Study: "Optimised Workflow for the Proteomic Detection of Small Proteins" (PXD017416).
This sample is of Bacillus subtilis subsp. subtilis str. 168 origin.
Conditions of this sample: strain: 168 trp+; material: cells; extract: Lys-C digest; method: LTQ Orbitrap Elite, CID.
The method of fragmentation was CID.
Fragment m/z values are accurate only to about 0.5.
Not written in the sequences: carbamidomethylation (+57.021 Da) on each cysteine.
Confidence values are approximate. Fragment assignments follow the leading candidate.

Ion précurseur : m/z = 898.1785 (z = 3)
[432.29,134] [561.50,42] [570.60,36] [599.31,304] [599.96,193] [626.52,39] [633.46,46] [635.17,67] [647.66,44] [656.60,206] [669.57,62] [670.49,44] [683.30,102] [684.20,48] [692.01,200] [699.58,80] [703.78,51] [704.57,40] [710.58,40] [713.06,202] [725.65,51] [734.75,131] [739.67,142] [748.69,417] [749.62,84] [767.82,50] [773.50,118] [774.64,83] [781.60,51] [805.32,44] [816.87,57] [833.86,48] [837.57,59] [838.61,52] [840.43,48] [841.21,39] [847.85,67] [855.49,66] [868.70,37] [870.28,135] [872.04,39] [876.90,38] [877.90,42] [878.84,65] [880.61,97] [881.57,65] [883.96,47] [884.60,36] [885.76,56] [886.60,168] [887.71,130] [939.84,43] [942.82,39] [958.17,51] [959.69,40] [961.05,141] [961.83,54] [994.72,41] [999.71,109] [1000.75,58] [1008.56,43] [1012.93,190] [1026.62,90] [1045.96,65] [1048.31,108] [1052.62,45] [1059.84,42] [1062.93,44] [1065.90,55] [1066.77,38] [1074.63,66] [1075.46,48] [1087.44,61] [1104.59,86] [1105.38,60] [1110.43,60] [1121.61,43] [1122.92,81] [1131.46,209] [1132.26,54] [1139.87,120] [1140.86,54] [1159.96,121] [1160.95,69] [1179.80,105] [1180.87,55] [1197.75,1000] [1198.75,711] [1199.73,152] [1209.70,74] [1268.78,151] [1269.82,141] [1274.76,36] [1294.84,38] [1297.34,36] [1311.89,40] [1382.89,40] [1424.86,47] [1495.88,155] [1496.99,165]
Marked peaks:
m/z 432.29: y4
m/z 599.31: b12 2+ or y11 2+
m/z 656.60: b13 2+
m/z 713.06: b14 2+
m/z 739.67: b15-H2O 2+
m/z 748.69: b15 2+
m/z 773.50: y7
m/z 886.60: y8
m/z 999.71: y9
m/z 1000.75: y9 isotope
m/z 1008.56: b10-H2O
m/z 1026.62: b10
m/z 1074.63: b21 2+
m/z 1131.46: b22 2+
m/z 1159.96: b23 2+
m/z 1179.80: y11-H2O
m/z 1180.87: y11-H2O isotope
m/z 1197.75: y11
m/z 1198.75: y11 isotope
m/z 1268.78: y12
m/z 1269.82: y12 isotope
m/z 1311.89: b13
m/z 1424.86: b14
m/z 1495.88: b15
m/z 1496.99: y14
Top hit: EGITLREGGILGDLAPTLLDLLGVEK (confidence 0.99)
Molecular formula: C120H206N30O39 | Calculated monoisotopic mass: 2691.5058 Da | Precursor mass error: +2.9 ppm | Intensity explained: 50% | Cleavages seen: 11 of 25